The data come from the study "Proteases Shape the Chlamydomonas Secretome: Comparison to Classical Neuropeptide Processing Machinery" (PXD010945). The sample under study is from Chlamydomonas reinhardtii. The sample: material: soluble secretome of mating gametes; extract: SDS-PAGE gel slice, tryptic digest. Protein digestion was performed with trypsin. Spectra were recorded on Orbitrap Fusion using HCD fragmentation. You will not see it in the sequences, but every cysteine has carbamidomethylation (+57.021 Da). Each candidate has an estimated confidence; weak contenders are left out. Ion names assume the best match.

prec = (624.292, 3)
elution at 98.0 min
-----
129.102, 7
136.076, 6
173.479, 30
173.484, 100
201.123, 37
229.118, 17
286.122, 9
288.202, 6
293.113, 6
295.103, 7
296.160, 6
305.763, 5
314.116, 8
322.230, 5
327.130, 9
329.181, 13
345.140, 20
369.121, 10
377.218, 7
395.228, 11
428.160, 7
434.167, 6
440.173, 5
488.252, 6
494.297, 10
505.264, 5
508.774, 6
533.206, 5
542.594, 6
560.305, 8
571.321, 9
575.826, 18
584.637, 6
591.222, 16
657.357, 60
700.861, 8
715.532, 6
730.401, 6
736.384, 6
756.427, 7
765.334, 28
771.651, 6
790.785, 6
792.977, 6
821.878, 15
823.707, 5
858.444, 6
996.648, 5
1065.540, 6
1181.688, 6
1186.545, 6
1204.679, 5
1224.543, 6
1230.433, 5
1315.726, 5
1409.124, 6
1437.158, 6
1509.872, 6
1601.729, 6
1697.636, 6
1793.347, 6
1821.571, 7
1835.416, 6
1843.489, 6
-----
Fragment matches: 345.140 y3, 765.334 y12++, 821.878 y13++, 229.118 b2, 505.264 b4, 327.130 y3-H2O, 440.173 y7-NH3++, 201.123 a2, 136.076 imm Y
ID: DLIYEELVNHYHPND - 90%
Modifications: none | Calculated monoisotopic mass: 1869.8533 Da | Cleavages seen: 4 of 14 | Species: Chlamydomonas reinhardtii | Measured neutral mass: 1869.854 Da